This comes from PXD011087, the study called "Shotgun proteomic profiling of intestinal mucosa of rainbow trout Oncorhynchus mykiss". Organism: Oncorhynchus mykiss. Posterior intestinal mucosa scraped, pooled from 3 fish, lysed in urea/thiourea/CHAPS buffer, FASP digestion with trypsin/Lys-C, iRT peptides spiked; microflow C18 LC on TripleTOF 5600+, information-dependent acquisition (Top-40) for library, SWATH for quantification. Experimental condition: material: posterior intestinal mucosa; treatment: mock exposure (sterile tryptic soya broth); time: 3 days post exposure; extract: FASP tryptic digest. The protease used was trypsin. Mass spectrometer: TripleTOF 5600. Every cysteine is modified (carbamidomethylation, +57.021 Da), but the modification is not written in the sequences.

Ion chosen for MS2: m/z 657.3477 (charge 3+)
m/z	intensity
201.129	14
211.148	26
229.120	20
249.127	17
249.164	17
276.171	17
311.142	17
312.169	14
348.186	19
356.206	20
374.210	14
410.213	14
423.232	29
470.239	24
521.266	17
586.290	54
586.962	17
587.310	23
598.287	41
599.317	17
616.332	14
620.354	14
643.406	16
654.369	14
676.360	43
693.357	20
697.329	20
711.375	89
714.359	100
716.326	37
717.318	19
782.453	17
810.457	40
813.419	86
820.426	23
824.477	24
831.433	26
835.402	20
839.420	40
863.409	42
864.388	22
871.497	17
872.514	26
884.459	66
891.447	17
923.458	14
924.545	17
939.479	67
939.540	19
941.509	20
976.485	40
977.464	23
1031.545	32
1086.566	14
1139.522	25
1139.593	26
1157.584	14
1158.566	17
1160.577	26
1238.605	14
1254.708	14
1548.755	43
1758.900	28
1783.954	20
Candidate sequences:
1. QRPTDLVEFAVQYFTR, probability 0.90
Calculated mass: 1969.0058 Da | Precursor mass error: +7.9 ppm | Share of listed intensity explained: 48% | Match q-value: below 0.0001 | Residues the ladder does not order: Q1-D5, T15-R16
Identified fragments: 229.120 -> internal DL, 276.171 -> y2, 423.232 -> y3, 470.239 -> b8²⁺, 586.290 -> y4, 598.287 -> b5, 693.357 -> b6-H2O, 697.329 -> y5-NH3, 711.375 -> b6, 714.359 -> y5, 782.453 -> a7, 810.457 -> b7, 813.419 -> y6, 839.420 -> b14-NH3²⁺, 884.459 -> y7, 939.479 -> b8, 1031.545 -> y8, 1086.566 -> b9, 1139.593 -> b10-H2O, 1157.584 -> b10, 1160.577 -> y9